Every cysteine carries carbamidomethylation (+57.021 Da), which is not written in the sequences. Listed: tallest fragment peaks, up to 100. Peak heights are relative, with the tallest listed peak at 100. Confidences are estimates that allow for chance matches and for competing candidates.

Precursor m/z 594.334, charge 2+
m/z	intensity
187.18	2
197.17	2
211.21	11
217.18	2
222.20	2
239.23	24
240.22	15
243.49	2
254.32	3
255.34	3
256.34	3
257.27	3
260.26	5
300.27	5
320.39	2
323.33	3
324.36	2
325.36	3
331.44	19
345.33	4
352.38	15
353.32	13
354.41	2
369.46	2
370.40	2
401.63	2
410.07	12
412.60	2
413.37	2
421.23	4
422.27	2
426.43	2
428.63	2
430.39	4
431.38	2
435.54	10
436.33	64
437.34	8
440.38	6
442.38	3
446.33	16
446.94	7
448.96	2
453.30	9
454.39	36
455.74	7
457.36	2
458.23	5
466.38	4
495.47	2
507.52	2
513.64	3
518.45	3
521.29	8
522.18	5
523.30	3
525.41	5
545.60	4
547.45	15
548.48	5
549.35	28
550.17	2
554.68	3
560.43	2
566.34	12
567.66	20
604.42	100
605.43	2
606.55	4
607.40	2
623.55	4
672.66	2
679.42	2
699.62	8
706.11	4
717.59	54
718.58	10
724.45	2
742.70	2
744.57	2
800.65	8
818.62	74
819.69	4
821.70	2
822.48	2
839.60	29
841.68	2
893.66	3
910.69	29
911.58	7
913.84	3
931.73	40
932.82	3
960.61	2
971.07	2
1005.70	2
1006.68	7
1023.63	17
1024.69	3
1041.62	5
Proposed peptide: QQLTLGTDAIK - very high, 99%
Bond coverage: 9 of 10
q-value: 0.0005
Precursor neutral mass: 1186.653 Da
Fragment assignments:
604.42,y6+
818.62,y8+
717.59,y7+
931.73,y9+
454.39,b4-NH3+
910.69,b9-H2O+
839.60,b8-H2O+
239.23,b2-H2O+
331.44,y3+
1023.63,b10-H2O+
446.33,y4+
547.45,y5+
352.38,b3-H2O+
410.07,y8++
718.58,y7+ isotope
453.30,b4-H2O+
699.62,y7-H2O+
800.65,y8-H2O+
548.48,y5+ isotope
260.26,y2+
1041.62,b10+
623.55,b6-H2O+
819.69,y8+ isotope
932.82,y9+ isotope
257.27,b2+
370.40,b3+
605.43,y6+ isotope
724.45,b7-H2O+

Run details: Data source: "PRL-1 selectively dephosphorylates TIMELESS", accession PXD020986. Taxon: Drosophila melanogaster. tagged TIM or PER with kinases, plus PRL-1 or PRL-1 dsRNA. The sample: strain: S2; material: cells, immunoprecipitated gel band. Digestion protease: trypsin. Spectra were acquired by CID fragmentation; the instrument was LTQ Orbitrap Elite. Low-resolution MS/MS; allow 0.5 m/z on fragment masses.